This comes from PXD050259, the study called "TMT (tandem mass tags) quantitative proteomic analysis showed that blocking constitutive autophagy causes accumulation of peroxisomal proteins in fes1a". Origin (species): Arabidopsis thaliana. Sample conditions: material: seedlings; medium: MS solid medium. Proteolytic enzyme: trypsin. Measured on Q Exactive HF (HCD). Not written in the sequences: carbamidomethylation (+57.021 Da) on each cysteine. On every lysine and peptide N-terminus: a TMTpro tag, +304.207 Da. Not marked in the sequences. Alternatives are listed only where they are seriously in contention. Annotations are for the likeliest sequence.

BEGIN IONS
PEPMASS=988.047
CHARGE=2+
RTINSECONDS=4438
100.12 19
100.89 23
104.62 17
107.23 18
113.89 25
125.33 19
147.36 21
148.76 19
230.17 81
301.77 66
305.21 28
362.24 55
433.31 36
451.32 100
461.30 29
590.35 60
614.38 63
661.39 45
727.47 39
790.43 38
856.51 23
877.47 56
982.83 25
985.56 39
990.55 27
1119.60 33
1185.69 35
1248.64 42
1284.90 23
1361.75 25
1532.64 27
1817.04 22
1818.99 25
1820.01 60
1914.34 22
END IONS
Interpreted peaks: 451.32 y1 +K, 614.38 y2 +Y, 727.47 y3 +L, 856.51 y4 +E, 985.56 y5 +E, 362.24 b1 +G, 461.30 b2 +V, 590.35 b3 +E, 661.39 b4 +A, 790.43 b5 +E, 877.47 b6 +S, 990.55 b7 +I, 1119.60 b8 +E, 1248.64 b9 +E, 433.31 a2, 305.21 tag ion
First choice: GVEAESIEELYK
Match confidence: very strong
Backbone bonds with an ion: 11 of 11 | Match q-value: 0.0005 | Order taken from the database: none